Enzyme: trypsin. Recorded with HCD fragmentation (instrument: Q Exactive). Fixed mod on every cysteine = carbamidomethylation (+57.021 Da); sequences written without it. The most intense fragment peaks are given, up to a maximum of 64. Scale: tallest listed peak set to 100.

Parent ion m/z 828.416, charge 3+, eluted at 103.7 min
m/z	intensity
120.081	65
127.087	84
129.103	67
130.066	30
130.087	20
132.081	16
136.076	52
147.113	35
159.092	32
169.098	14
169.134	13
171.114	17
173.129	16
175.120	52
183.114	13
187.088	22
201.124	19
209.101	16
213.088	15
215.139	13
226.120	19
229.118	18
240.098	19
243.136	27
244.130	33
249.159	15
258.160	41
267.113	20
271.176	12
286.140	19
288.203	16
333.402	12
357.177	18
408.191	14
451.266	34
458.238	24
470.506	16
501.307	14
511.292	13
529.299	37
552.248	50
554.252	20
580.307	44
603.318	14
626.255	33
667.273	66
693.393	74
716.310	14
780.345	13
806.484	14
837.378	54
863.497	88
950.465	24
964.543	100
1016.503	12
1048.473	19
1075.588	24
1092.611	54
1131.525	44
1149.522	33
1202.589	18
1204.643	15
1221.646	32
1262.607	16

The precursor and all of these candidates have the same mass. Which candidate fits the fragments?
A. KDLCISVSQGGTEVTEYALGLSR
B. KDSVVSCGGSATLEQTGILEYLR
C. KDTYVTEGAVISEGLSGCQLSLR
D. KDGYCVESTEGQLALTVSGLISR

Answer: B
Ion matches (b and y): 2 for A, 15 for B, 3 for C and 2 for D.

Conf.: 99%
Ions assigned: 136.076 = immonium Y, 171.114 = internal-GI, 175.120 = y1+, 215.139 = internal-TL, 226.120 = b2-H2O+, 243.136 = internal-LE, 244.130 = b2+, 271.176 = y2-NH3+, 288.203 = y2+, 408.191 = b8-H2O++, 451.266 = y3+, 501.307 = a5+, 511.292 = b5-H2O+, 529.299 = b5+, 580.307 = y4+, 693.393 = y5+, 806.484 = y6+, 863.497 = y7+, 964.543 = y8+, 1048.473 = b11+, 1075.588 = y9-NH3+, 1092.611 = y9+, 1131.525 = b12-H2O+, 1149.522 = b12+, 1204.643 = y10-NH3+, 1221.646 = y10+, 1262.607 = b13+